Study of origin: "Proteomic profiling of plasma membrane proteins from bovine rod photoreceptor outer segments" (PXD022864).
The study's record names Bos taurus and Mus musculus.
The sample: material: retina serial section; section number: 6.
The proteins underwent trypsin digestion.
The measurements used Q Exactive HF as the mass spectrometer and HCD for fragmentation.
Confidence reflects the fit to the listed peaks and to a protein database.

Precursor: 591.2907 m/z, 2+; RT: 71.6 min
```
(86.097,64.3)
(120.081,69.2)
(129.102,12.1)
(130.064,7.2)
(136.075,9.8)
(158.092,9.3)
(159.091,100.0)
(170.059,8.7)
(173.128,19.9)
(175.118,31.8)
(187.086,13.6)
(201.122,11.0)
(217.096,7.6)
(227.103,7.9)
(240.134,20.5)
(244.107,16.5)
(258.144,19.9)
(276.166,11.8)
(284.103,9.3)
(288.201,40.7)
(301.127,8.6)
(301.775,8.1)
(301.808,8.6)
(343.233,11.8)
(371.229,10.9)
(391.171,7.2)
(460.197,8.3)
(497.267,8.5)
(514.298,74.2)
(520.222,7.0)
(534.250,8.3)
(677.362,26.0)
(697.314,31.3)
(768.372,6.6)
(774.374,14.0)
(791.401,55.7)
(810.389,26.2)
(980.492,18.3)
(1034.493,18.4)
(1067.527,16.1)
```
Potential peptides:
* FGWNYPEIR, 99%
Formula: C57H76N14O14
Precursor mass error: +0.3 ppm
Bonds covered: 6 of 8
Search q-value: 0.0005
Precursor neutral mass: 1180.567 Da
Peak identities:
  175.118 y1
  288.201 y2
  514.298 y4
  677.362 y5
  791.401 y6
  1034.493 y8
  391.171 b3
  158.092 y1-17
  497.267 y4-17
  774.374 y6-17
  187.086 b2-18
  227.103 PE internal
  244.107 GW internal
  301.127 WN internal
  86.097 Imm-L/I
  120.081 Imm-F
  136.075 Imm-Y
  159.091 Imm-W
Probable co-eluting peptide: ISGLIYEETR (2+), giving b2 201.122, b3 258.144, y2 276.166, b4 371.229, y4 534.250, y5 697.314, y6 810.389, y9 1067.527